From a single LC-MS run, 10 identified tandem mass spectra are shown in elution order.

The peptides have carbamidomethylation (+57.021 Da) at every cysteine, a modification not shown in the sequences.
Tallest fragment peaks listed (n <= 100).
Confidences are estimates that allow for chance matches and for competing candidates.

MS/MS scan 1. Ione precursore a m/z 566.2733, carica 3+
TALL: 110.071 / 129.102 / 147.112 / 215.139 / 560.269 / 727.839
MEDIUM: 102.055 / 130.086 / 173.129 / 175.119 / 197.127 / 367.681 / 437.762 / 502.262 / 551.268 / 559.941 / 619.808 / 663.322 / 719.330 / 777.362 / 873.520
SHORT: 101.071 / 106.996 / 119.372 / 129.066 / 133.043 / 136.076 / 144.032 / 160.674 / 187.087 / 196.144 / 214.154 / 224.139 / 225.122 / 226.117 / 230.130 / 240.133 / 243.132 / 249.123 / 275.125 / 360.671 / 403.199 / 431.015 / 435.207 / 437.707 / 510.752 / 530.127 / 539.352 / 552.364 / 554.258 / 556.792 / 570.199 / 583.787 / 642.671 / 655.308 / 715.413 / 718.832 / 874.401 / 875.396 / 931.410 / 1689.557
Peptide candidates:
1. Q(deam)LESHRAPGPSTCQK [very strong, 98%]
Chemical formula: C69H113N23O25S
Peak labels: 129.10 [y1-H2O]; 560.27 [p-H2O+++]; 215.14 [a2]; 147.11 [y1]; 727.84 [y13++]; 110.07 [H immonium]; 663.32 [y12++]; 130.09 [y1-NH3]; 719.33 [y13-NH3++]; 367.68 [b6-H2O++]; 102.06 [a1]; 777.36 [y7]; 551.27 [y10++]; 619.81 [y11++]; 718.83 [y13-H2O++]; 225.12 [b2-H2O]; 360.67 [y6++]; 243.13 [b2]; 403.20 [b7-H2O++]; 101.07 [Q immonium]; 226.12 [int APG]; 437.71 [y8++]; 874.40 [y8]; 133.04 [C(cam) immonium]; 435.21 [y3]

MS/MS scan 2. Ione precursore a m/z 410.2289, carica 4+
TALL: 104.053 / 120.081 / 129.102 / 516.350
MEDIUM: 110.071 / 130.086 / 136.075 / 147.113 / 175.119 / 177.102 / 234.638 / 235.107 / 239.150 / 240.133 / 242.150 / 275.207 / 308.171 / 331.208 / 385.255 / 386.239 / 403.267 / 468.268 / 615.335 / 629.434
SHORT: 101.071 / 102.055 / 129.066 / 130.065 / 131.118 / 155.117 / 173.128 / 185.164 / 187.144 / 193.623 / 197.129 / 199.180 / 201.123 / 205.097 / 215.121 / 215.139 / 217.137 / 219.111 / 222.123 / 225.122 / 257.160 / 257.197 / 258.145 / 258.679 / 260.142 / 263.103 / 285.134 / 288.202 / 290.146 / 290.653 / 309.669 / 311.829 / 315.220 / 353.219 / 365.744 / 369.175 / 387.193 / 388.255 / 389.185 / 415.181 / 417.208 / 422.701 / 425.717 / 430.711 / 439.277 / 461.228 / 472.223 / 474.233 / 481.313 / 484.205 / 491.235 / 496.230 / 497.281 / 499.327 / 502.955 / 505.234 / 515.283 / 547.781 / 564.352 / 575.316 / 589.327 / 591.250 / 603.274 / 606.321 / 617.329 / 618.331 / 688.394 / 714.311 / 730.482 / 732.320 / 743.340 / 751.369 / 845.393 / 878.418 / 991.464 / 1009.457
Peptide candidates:
1. MKEEKDFTILQKK [very strong, 99%]
Chemical formula: C73H124N18O22S
Peak labels: 129.10 [y1-H2O]; 120.08 [F immonium]; 516.35 [y4]; 104.05 [M immonium]; 275.21 [y2]; 147.11 [y1]; 386.24 [y3-NH3]; 385.26 [y3-H2O]; 130.09 [y1-NH3]; 403.27 [y3]; 629.43 [y5]; 496.23 [b8-H2O++]; 730.48 [y6]; 260.14 [b2]; 258.68 [y4++]; 505.23 [b8++]; 257.20 [y2-H2O]; 389.19 [b3]; 101.07 [Q immonium]; 1009.46 [b8]; 502.96 [y12+++]; 439.28 [y7++]; 365.74 [y6++]; 102.06 [E immonium]; 515.28 [int KEEK]; 499.33 [y4-NH3]; 743.34 [b6-H2O]; 193.62 [y3-NH3++]; 315.22 [y5++]

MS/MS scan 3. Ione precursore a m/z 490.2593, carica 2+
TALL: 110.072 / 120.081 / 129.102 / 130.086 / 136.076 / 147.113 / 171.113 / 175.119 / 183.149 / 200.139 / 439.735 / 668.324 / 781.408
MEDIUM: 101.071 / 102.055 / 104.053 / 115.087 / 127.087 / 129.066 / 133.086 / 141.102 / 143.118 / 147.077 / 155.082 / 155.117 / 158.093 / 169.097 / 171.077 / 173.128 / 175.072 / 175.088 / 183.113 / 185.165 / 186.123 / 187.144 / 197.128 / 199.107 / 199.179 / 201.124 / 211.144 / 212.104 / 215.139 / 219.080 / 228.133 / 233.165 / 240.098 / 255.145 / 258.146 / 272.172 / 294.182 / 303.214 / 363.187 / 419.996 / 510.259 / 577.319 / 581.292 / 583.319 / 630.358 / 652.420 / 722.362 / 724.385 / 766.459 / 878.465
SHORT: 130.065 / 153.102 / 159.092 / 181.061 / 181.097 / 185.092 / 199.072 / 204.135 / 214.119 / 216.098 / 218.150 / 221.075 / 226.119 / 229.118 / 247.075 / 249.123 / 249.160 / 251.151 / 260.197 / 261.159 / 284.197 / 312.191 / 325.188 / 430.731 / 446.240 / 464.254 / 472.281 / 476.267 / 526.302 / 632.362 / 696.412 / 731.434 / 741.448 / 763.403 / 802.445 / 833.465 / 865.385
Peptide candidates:
1. TPLSAFSEK [very strong, 99%]
Chemical formula: C44H70N10O15
Peak labels: 129.10 [y1-H2O]; 668.32 [y6]; 120.08 [F immonium]; 147.11 [y1]; 781.41 [y7]; 130.09 [y1-NH3]; 171.11 [a2]; 439.74 [y8++]; 199.11 [b2]; 102.06 [E immonium]; 363.19 [y3]; 581.29 [y5]; 510.26 [y4]; 878.47 [y8]; 258.15 [y2-H2O]; 294.18 [b3-H2O]; 430.73 [y8-H2O++]; 181.10 [b2-H2O]; 763.40 [y7-H2O]; 284.20 [a3]; 312.19 [b3]

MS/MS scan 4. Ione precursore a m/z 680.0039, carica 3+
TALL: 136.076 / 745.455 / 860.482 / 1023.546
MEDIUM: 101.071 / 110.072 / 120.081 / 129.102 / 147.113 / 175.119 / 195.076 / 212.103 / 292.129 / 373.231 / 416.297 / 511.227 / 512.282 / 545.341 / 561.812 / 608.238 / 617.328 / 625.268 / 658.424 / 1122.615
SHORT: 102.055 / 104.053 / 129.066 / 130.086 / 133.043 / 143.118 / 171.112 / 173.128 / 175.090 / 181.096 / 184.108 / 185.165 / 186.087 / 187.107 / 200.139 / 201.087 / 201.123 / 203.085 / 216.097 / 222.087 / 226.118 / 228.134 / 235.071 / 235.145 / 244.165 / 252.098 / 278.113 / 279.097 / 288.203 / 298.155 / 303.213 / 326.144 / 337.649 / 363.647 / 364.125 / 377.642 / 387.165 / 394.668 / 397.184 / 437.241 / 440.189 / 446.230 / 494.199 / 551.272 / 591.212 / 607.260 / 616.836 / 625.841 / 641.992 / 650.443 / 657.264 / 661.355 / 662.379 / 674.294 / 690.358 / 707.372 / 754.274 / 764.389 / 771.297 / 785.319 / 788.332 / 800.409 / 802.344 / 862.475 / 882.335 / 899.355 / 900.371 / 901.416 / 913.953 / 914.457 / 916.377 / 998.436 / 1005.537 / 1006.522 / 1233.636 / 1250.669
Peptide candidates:
1. NPGGNANYQVYDSLELKR [very strong, 98%]
Chemical formula: C88H136N26O30
Peak labels: 136.08 [Y immonium]; 1023.55 [y8]; 860.48 [y7]; 745.46 [y6]; 1122.62 [y9]; 175.12 [y1]; 101.07 [Q immonium]; 625.27 [b7]; 292.13 [int YQ]; 545.34 [y4]; 212.10 [b2]; 512.28 [y8++]; 195.08 [b2-NH3]; 511.23 [b6]; 373.23 [y6++]; 416.30 [y3]; 608.24 [b7-NH3]; 658.42 [y5]; 617.33 [y10-NH3++]; 561.81 [y9++]; 494.20 [b6-NH3]; 201.12 [int SL]; 707.37 [y11++]; 1250.67 [y10]; 303.21 [y2]; 184.11 [a2]; 914.46 [y16++ iso1]; 771.30 [b8-NH3]; 788.33 [b8]; 326.14 [b4]; 899.36 [b9-NH3]; 764.39 [y12++]; 641.99 [y17+++]; 913.95 [y16++]; 616.84 [y10-H2O++]; 607.26 [b7-H2O]; 102.06 [E immonium]; 252.10 [b3-NH3]; 1005.54 [y8-H2O]; 228.13 [int QV]; 200.14 [y3-NH3++]; 625.84 [y10++]; 440.19 [b5]; 279.10 [int YD]; 173.13 [int SL-CO]; 998.44 [b10-NH3]; 186.09 [int NA]; 278.11 [int NY]; 1006.52 [y8-NH3]; 397.18 [int PGGNA]; 1233.64 [y10-NH3]

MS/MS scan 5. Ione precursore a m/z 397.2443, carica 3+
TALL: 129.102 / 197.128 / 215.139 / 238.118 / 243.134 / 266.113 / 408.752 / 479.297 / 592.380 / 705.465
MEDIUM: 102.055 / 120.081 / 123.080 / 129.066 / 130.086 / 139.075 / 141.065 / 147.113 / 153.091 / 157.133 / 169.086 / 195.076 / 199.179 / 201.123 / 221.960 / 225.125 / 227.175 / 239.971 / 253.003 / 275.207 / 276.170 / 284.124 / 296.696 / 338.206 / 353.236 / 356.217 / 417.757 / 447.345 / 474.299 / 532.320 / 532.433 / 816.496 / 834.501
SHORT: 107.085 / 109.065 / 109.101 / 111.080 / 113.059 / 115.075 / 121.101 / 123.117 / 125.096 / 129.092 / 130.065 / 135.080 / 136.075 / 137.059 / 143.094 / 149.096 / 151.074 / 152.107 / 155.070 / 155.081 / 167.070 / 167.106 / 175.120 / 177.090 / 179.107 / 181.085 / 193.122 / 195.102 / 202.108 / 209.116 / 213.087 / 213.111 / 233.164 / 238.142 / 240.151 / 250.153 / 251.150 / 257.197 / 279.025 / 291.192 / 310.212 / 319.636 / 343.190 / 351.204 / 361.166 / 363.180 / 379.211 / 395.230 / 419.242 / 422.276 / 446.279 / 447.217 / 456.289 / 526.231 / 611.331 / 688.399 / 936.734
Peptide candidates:
1. ELLELLGFKK [very strong, 99%]
Chemical formula: C57H96N12O15
Peak labels: 215.14 [a2]; 129.10 [y1-H2O]; 479.30 [y4]; 243.13 [b2]; 592.38 [y5]; 408.75 [y7-H2O++]; 705.47 [y6]; 147.11 [y1]; 120.08 [F immonium]; 275.21 [y2]; 130.09 [y1-NH3]; 199.18 [int LL-CO]; 834.50 [y7]; 296.70 [y5++]; 225.13 [b2-H2O]; 102.06 [a1]; 338.21 [b3-H2O]; 816.50 [y7-H2O]; 227.18 [int LL]; 474.30 [y8++]; 417.76 [y7++]; 356.22 [b3]; 276.17 [int FK]; 353.24 [y6++]; 422.28 [y3]; 240.15 [y4++]; 257.20 [y2-H2O]; 446.28 [int LGFK]

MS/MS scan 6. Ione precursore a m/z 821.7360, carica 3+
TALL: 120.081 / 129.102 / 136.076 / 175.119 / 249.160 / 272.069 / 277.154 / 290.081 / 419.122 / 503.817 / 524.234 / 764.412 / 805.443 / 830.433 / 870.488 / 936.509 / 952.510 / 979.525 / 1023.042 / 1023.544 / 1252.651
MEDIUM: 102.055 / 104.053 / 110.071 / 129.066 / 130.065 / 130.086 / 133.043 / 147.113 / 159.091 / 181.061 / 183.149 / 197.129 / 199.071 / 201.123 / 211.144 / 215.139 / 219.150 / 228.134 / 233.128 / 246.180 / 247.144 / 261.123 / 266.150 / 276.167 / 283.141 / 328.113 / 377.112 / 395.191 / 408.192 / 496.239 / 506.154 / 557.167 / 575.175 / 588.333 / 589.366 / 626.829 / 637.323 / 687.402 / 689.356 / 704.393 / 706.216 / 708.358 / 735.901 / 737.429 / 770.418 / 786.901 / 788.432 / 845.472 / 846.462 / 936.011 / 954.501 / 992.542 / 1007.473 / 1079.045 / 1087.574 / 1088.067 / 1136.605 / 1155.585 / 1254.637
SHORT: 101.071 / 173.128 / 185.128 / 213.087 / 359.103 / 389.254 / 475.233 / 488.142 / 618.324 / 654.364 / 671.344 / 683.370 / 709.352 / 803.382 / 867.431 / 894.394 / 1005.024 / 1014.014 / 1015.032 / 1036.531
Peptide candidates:
1. (ac)-SCESSMVLGYWDIRGLAHAIR [very strong, 99%]
Chemical formula: C107H167N31O32S2
Peak labels: 764.41 [y13++]; 1023.54 [y18++ iso1]; 503.82 [y9++]; 1023.04 [y18++]; 136.08 [Y immonium]; 272.07 [b2-H2O]; 870.49 [y15++]; 979.53 [y17++]; 290.08 [b2]; 175.12 [y1]; 936.51 [y16++ iso1]; 419.12 [b3]; 575.18 [b5-H2O]; 936.01 [y16++]; 133.04 [C(cam) immonium]; 102.06 [a1]; 159.09 [W immonium]; 706.22 [b6-H2O]; 110.07 [H immonium]; 104.05 [M immonium]; 735.90 [y12++]; 506.15 [b4]; 377.11 [int CES]; 1079.05 [y19-NH3++]; 488.14 [b4-H2O]; 654.36 [y11++]; 359.10 [int CES-H2O]
Probably mixed in: YILPYFSAVNLDVK (2+, m/z 821.45): 147.11 [y1]; 246.18 [y2]; 277.15 [b2]; 588.33 [y5]; 687.40 [y6]; 845.47 [y8]; 992.54 [y9]; 1252.65 [y11]

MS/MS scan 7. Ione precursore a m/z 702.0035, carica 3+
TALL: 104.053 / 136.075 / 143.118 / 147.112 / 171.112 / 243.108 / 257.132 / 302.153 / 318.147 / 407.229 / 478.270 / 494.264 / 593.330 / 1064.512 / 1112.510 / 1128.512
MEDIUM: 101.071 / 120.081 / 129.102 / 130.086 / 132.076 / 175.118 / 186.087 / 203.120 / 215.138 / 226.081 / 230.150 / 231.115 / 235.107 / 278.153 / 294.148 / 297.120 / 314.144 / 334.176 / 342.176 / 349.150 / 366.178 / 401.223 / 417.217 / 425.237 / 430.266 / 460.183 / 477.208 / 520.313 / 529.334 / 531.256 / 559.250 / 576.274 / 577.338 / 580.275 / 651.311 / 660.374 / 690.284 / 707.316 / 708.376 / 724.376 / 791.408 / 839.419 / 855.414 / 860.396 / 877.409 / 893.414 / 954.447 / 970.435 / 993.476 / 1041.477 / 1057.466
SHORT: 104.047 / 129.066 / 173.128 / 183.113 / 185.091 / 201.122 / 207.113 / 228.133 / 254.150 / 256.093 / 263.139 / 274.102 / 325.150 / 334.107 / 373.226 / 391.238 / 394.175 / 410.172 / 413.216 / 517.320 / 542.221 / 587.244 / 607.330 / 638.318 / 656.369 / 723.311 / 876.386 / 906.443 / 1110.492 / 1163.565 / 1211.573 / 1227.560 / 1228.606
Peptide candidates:
1. GLM(ox)VYANQVASDMMVSLMK [strong, 90%]
Chemical formula: C89H150N22O28S4
Peak labels: 104.05 [M immonium]; 143.12 [a2]; 171.11 [b2]; 136.08 [Y immonium]; 1112.51 [y10]; 318.15 [b3]; 147.11 [y1]; 478.27 [y4]; 1041.48 [y9]; 314.14 [int ANQ]; 101.07 [Q immonium]; 129.10 [y1-H2O]; 417.22 [b4]; 577.34 [y5]; 839.42 [y7]; 278.15 [y2]; 708.38 [y6]; 130.09 [y1-NH3]; 477.21 [int YANQ]; 580.28 [b5]; 893.41 [b8]; 334.18 [int VYA]; 342.18 [int NQV]; 651.31 [b6]; 349.15 [int YAN]; 954.45 [y8]; 391.24 [y3]; 410.17 [int M(ox)VY]; 373.23 [y3-H2O]; 413.22 [int ANQV]; 876.39 [b8-NH3]; 1211.57 [y11]; 274.10 [int ASD]; 334.11 [int SDM]; 256.09 [int ASD-H2O]; 254.15 [b3-CH4SO]

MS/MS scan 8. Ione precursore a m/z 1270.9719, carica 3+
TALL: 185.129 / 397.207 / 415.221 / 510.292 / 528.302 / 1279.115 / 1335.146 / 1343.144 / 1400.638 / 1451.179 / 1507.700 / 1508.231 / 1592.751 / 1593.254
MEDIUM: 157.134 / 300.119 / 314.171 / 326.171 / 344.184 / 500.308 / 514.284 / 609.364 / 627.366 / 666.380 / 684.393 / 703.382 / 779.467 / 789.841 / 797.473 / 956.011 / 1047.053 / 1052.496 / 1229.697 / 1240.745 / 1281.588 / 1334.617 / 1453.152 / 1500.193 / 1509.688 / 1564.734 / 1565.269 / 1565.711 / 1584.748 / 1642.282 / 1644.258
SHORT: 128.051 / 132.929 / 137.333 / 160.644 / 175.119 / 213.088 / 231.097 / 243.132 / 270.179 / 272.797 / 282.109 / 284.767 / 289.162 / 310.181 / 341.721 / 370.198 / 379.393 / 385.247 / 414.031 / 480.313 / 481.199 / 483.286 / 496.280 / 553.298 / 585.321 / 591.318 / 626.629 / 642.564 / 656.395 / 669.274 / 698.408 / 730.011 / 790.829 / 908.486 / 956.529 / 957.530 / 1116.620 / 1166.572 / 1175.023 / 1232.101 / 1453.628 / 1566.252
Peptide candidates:
1. AIETLVGLLTDQPEEVLVNVVGALGECCQERENR [strong, 90%]
Chemical formula: C160H268N46O57S2
Peak labels: 1593.25 [y28++ iso1]; 510.29 [b5-H2O]; 1279.12 [y22++]; 1451.18 [y25++]; 1343.14 [y23++]; 1592.75 [y28++]; 415.22 [b4]; 397.21 [b4-H2O]; 528.30 [b5]; 185.13 [b2]; 1507.70 [y26++]; 1400.64 [y24++]; 1334.62 [y23-NH3++]; 684.39 [b7]; 797.47 [b8]; 789.84 [y13++]; 326.17 [int IET-H2O]; 627.37 [b6]; 779.47 [b8-H2O]; 666.38 [b7-H2O]; 609.36 [b6-H2O]; 344.18 [int IET]; 500.31 [a5]; 157.13 [a2]; 1642.28 [y29++]; 314.17 [b3]; 231.10 [int ET]; 669.27 [y10++]; 656.40 [a7]; 213.09 [int ET-H2O]; 175.12 [y1]; 270.18 [int LVG]; 243.13 [int IE]; 289.16 [y2]; 385.25 [int GLLT]

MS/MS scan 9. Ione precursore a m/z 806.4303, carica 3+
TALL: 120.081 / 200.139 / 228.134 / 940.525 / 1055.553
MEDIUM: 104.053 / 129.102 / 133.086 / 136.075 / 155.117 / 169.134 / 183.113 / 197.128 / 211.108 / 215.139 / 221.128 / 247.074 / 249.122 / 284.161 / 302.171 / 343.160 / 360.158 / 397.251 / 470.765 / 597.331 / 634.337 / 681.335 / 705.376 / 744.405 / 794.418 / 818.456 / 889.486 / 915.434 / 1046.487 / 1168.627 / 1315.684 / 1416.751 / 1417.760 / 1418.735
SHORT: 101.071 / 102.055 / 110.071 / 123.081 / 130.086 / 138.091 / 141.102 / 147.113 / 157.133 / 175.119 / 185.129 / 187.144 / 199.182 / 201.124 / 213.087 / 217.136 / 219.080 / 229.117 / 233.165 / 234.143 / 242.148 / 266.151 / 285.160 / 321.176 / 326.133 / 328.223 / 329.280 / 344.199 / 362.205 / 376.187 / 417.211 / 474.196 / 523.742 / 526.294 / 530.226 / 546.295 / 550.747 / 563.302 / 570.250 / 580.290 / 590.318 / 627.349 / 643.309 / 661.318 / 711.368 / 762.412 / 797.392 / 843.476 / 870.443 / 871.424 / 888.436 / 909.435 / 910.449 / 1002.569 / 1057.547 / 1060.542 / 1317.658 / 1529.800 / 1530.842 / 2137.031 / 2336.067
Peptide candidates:
1. NLDMLSTLITFLDPVFAEHLK [very strong, 99%]
Chemical formula: C112H177N25O32S
Peak labels: 200.14 [a2]; 940.53 [y8]; 228.13 [b2]; 120.08 [F immonium]; 1055.55 [y9]; 343.16 [b3]; 1417.76 [y12 iso1]; 1416.75 [y12]; 744.41 [y6]; 197.13 [int PV]; 360.16 [int LDM]; 284.16 [int LST-H2O]; 1168.63 [y10]; 169.13 [int PV-CO]; 211.11 [b2-NH3]; 183.11 [int LS-H2O]; 397.25 [y3]; 249.12 [int TF]; 1315.68 [y11]; 470.77 [y8++]; 129.10 [y1-H2O]; 597.33 [y5]; 681.34 [int PVFAEH]; 221.13 [int TF-CO]; 104.05 [M immonium]; 247.07 [int DM]; 302.17 [int LST]; 215.14 [int TL]; 474.20 [b4]; 147.11 [y1]; 229.12 [int LD]; 376.19 [int FLD]; 870.44 [b8-H2O]; 526.29 [y4]; 130.09 [y1-NH3]; 219.08 [int DM-CO]; 362.21 [int ITF]; 201.12 [int LS]; 570.25 [b5-NH3]; 187.14 [int TL-CO]; 843.48 [y7]; 888.44 [b8]; 871.42 [b8-NH3]; 102.06 [E immonium]; 110.07 [H immonium]; 213.09 [int DP]; 326.13 [b3-NH3]; 328.22 [int TLI]

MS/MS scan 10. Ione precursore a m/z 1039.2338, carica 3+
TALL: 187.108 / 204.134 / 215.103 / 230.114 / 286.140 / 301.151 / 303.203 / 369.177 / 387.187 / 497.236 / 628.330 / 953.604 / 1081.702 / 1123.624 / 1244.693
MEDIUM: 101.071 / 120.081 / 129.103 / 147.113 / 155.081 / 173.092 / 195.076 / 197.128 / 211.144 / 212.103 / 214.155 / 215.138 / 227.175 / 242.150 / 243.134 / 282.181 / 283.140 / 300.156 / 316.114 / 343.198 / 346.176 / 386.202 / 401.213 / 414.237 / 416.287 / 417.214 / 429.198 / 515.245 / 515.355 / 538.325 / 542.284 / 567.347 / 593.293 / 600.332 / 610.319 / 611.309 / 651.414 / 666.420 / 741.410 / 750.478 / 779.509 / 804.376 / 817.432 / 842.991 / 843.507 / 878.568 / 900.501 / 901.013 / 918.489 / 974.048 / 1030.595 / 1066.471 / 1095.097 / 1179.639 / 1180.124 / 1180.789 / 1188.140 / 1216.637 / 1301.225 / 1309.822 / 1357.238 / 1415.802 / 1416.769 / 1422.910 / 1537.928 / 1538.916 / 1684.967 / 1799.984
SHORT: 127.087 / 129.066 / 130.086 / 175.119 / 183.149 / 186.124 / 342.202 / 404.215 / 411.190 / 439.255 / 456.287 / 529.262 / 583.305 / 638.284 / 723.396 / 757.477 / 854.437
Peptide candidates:
1. DVATQILEGELFDFDLEVKPVLEVLVGK [very strong, 99%]
Chemical formula: C144H231N31O45
Peak labels: 215.10 [b2]; 187.11 [a2]; 286.14 [b3]; 953.60 [y9]; 1244.69 [y22++]; 1123.62 [y20++]; 230.11 [int TQ]; 204.13 [y2]; 628.33 [b6]; 303.20 [y3]; 497.24 [b5-H2O]; 387.19 [b4]; 1081.70 [y10]; 369.18 [b4-H2O]; 301.15 [int ATQ]; 1188.14 [y21++]; 129.10 [y1-H2O]; 515.25 [b5]; 416.29 [y4]; 300.16 [int LEG]; 283.14 [int ATQ-H2O]; 243.13 [int LE]; 610.32 [b6-H2O]; 173.09 [int AT]; 1180.79 [y11]; 1309.82 [y12]; 343.20 [int TQI]; 1030.60 [y18++]; 974.05 [y17++]; 101.07 [Q immonium]; 414.24 [int ATQI]; 1301.23 [y23++]; 242.15 [int QI]; 515.36 [y5]; 1179.64 [y21-NH3++]; 1422.91 [y13]; 611.31 [b6-NH3]; 197.13 [int PV]; 842.99 [y15++]; 120.08 [F immonium]; 538.33 [int PVLEV]; 1537.93 [y14]; 429.20 [int LEGE]; 1415.80 [y25++]; 212.10 [int TQ-H2O]; 214.16 [int QI-CO]; 155.08 [int AT-H2O]; 1180.12 [b21++]; 741.41 [b7]; 1684.97 [y15]; 1095.10 [y19++]; 147.11 [y1]; 316.11 [int EGE]; 900.50 [y16++]; 600.33 [a6]; 227.18 [int IL]; 215.14 [int LE-CO]; 342.20 [int LEV]; 757.48 [y7]; 130.09 [y1-NH3]; 439.26 [int PVLE]; 723.40 [b7-H2O]; 186.12 [y2-H2O]

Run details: Species: Homo sapiens. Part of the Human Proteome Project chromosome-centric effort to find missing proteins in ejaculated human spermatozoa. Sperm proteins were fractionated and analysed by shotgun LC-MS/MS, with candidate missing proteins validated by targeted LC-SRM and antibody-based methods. Conditions of this sample: material: ejaculated spermatozoa. Peptides were produced with trypsin as the protease. Peptide fragmentation: HCD.